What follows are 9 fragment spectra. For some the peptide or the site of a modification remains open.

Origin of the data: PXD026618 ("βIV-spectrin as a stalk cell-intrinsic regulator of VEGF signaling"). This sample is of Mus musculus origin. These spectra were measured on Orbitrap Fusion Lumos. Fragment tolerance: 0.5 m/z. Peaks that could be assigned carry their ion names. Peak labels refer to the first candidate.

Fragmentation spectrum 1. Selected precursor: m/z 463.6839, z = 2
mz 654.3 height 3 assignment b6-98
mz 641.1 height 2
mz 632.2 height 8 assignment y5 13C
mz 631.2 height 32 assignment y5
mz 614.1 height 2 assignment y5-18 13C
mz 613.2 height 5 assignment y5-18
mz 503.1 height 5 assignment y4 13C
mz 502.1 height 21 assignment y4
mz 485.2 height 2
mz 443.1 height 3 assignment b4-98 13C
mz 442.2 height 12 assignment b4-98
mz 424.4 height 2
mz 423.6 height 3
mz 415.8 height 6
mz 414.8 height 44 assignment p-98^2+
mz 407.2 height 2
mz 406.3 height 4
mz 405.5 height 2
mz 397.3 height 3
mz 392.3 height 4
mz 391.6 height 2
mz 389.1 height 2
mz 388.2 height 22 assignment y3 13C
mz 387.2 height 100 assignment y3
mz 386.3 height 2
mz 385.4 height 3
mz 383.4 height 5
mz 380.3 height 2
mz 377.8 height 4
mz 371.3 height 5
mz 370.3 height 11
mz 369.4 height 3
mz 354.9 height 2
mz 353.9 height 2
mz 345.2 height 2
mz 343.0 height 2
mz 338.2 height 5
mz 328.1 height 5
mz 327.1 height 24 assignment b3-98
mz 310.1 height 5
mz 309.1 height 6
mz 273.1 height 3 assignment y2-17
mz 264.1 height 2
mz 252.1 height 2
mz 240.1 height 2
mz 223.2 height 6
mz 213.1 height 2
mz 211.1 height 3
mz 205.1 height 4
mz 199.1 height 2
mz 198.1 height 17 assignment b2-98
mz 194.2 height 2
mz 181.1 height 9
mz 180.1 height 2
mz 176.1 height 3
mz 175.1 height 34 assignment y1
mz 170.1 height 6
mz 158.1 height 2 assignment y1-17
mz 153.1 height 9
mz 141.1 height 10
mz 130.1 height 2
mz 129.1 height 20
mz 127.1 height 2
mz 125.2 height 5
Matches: {"S[+79.9663]KEDPDR": 0.99}
Molecular formula: C33H56N11O18P
Matched intensity: 64%
Taxon: Mus musculus
Residues the ladder does not order: S1-K2, P5-D6

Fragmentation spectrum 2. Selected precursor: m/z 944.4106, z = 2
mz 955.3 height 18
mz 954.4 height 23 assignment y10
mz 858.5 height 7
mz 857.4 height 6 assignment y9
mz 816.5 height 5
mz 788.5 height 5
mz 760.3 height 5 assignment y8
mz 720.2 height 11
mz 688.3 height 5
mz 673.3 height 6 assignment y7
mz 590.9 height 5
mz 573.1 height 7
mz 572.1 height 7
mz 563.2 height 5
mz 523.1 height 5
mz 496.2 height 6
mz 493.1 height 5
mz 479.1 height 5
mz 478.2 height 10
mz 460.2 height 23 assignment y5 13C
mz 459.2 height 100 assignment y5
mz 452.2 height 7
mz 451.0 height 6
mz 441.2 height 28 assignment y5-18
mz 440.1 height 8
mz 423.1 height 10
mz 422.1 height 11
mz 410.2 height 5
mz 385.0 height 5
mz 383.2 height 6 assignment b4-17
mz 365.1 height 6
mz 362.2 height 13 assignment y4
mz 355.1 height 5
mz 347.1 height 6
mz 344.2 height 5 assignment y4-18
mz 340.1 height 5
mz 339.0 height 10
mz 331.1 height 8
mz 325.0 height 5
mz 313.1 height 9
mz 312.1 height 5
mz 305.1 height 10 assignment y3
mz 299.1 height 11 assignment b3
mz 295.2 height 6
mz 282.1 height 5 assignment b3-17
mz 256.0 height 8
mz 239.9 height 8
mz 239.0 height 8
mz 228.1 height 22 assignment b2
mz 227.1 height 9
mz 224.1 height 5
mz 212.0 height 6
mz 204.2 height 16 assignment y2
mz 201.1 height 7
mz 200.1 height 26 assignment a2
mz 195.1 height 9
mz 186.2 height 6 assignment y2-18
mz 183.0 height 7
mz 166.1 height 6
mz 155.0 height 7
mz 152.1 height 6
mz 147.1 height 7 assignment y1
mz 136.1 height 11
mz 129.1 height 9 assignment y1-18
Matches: {"NLATS[+79.9663]ADT[+79.9663]PPSTIPGTGK": 0.60, "NLAT[+79.9663]SADT[+79.9663]PPSTIPGTGK": 0.25, "NLAT[+79.9663]S[+79.9663]ADTPPSTIPGTGK": 0.10}
Localization is not certain.
Taxon: Mus musculus

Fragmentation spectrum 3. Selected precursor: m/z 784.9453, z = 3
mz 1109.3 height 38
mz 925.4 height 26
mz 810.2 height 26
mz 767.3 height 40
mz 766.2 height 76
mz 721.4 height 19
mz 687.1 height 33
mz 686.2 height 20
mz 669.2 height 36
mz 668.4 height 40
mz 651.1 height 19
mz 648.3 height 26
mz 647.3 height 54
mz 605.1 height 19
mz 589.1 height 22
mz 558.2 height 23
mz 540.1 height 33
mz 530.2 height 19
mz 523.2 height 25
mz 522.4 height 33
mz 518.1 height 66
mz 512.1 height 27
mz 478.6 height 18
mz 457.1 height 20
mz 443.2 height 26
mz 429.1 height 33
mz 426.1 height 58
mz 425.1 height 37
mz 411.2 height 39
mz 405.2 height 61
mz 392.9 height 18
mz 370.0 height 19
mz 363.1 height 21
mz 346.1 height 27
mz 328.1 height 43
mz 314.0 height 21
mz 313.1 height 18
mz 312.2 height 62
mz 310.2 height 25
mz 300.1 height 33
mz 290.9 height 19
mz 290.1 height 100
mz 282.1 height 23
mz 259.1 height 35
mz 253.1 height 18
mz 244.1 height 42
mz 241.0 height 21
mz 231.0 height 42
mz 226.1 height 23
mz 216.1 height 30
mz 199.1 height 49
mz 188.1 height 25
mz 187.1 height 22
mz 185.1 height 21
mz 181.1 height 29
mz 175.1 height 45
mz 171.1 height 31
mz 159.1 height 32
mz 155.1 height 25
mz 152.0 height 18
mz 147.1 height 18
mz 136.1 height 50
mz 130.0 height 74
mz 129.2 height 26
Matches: no confident match

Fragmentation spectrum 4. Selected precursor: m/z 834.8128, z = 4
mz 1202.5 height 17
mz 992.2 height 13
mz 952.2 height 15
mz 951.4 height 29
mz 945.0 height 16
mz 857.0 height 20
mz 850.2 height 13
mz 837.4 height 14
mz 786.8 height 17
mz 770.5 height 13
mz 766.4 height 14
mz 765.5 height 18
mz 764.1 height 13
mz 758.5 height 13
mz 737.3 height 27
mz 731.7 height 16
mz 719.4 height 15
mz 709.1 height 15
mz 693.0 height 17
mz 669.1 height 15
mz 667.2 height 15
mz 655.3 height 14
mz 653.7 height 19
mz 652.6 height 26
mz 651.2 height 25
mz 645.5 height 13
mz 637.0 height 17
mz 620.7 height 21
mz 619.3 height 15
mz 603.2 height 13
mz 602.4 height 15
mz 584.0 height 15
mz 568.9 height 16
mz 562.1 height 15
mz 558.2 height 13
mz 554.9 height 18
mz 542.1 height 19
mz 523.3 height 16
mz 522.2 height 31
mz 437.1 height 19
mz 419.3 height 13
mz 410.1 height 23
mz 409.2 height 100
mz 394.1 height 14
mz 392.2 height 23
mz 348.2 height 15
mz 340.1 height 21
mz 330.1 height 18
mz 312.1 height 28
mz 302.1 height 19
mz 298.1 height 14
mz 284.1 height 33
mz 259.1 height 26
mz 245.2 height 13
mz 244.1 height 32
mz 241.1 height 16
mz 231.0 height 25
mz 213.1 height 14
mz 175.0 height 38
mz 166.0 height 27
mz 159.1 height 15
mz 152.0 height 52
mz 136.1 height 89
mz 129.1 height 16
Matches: no reliable match

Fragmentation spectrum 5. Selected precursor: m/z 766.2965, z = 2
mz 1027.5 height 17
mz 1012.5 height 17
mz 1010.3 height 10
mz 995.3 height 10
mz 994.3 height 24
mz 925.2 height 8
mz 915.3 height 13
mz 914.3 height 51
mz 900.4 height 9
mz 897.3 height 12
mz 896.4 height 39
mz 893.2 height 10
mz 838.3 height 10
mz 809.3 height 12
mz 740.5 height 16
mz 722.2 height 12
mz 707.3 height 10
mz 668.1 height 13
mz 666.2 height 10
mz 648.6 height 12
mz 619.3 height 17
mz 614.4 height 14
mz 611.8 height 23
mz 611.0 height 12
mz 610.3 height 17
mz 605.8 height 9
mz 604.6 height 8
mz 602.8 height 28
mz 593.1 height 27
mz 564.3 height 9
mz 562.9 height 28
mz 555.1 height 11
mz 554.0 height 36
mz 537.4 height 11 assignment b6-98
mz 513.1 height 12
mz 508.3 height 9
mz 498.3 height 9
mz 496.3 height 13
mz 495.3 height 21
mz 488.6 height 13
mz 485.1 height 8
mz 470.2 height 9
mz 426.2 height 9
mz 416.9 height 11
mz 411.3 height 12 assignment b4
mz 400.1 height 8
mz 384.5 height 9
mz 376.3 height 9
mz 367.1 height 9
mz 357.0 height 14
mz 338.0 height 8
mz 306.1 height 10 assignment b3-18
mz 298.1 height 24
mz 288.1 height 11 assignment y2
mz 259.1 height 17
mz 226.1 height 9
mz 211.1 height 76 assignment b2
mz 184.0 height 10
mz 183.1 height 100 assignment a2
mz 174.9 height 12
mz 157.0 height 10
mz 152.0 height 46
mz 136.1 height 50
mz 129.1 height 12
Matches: {"LPISS[+79.9663]GS[+79.9663]TSSS[+79.9663]RI": 0.15, "LPISS[+79.9663]GSTSS[+79.9663]S[+79.9663]RI": 0.15, "LPISS[+79.9663]GSTS[+79.9663]SS[+79.9663]RI": 0.10, "LPISS[+79.9663]GSTS[+79.9663]S[+79.9663]SRI": 0.10, "another sequence or form": 0.50}
Localization is not certain.

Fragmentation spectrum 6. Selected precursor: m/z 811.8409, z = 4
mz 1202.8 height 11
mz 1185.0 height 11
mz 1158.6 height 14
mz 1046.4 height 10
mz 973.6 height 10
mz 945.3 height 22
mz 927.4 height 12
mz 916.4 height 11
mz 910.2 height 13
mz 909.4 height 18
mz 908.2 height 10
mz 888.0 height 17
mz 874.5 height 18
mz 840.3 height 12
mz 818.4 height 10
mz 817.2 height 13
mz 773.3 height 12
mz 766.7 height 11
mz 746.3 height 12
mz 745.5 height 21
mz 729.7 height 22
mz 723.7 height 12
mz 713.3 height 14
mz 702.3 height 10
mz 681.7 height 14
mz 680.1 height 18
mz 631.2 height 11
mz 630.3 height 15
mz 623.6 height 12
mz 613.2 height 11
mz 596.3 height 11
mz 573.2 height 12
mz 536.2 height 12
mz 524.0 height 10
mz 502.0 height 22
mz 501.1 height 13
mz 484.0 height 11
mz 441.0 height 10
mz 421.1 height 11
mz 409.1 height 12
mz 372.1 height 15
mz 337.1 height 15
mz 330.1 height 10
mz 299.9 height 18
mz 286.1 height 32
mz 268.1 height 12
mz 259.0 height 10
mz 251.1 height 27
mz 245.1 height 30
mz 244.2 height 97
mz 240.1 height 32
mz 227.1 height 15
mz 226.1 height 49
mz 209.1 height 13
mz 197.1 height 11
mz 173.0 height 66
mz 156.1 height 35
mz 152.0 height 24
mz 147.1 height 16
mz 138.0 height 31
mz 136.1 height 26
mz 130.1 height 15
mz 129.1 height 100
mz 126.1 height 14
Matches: unknown

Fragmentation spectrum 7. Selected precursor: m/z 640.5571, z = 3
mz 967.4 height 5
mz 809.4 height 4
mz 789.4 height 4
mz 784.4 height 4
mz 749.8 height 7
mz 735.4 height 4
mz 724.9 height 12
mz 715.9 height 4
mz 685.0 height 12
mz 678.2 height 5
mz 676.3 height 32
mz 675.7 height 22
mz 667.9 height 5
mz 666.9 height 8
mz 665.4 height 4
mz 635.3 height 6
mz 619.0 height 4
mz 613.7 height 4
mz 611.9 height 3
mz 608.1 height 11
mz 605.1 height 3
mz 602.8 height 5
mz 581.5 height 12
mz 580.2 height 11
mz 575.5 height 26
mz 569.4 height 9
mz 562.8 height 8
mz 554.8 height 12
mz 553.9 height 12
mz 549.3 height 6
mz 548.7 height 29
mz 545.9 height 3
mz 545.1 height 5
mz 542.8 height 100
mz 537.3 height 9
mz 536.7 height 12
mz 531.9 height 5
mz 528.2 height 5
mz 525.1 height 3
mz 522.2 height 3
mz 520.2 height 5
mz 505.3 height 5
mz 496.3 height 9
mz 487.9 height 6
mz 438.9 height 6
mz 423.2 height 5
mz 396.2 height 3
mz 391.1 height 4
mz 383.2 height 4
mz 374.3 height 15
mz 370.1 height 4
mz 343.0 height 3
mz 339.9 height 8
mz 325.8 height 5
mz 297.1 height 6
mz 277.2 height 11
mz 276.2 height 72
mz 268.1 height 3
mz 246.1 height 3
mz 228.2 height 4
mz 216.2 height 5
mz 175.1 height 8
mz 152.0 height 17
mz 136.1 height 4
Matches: not identified

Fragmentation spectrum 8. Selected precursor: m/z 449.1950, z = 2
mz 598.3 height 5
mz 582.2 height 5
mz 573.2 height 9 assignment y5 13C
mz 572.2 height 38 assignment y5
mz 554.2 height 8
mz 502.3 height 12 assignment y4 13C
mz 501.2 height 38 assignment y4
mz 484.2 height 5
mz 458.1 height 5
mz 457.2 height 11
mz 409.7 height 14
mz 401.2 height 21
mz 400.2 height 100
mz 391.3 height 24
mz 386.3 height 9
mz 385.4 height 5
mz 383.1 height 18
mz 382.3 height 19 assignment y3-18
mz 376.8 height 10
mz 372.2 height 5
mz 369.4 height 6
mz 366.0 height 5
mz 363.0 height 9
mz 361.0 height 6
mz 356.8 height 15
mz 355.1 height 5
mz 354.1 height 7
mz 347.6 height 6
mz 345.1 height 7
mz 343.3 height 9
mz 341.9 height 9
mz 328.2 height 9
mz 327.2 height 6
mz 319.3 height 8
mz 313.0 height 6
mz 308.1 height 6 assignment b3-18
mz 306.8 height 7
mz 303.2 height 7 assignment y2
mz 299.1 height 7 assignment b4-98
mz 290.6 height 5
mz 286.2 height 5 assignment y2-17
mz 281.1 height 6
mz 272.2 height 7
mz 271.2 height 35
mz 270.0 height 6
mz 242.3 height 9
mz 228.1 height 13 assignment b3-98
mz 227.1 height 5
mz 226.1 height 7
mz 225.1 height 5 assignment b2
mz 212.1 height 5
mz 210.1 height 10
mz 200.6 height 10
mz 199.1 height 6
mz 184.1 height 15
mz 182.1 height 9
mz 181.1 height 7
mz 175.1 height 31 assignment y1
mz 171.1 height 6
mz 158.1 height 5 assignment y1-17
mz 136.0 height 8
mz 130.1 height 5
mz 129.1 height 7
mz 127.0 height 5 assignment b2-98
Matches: {"S[+79.9663]GTATPQR": 0.55, "SGT[+79.9663]ATPQR": 0.40}
Localization is not certain.
Taxon: Mus musculus

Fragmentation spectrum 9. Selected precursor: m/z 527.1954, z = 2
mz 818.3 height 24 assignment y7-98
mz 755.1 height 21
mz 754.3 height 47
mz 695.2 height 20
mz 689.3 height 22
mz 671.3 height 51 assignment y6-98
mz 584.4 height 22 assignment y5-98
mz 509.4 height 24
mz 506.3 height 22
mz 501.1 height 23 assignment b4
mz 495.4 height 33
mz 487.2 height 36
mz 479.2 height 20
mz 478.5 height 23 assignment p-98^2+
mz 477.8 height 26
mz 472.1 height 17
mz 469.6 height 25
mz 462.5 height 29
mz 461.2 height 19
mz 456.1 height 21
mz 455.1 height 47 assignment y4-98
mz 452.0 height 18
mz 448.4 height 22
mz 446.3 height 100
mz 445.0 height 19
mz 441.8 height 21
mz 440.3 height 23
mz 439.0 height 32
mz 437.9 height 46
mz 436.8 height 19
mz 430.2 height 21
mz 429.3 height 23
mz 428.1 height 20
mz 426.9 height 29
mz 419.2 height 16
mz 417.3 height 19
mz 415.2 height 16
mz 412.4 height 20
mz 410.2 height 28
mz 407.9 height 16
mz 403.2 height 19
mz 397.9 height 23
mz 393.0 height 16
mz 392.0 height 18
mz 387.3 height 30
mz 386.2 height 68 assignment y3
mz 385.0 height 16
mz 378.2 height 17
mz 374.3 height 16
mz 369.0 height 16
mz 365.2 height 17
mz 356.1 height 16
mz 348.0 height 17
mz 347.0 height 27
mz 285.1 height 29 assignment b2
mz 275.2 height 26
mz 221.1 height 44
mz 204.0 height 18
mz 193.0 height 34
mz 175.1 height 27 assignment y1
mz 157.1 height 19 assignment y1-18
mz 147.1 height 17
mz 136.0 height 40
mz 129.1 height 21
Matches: {"HM[+15.9949]SES[+79.9663]PNR": 0.95}
Molecular formula: C37H61N14O18PS
Matched intensity: 20%
Taxon: Mus musculus
Residues the ladder does not order: H1-M2, S3-E4, P6-N7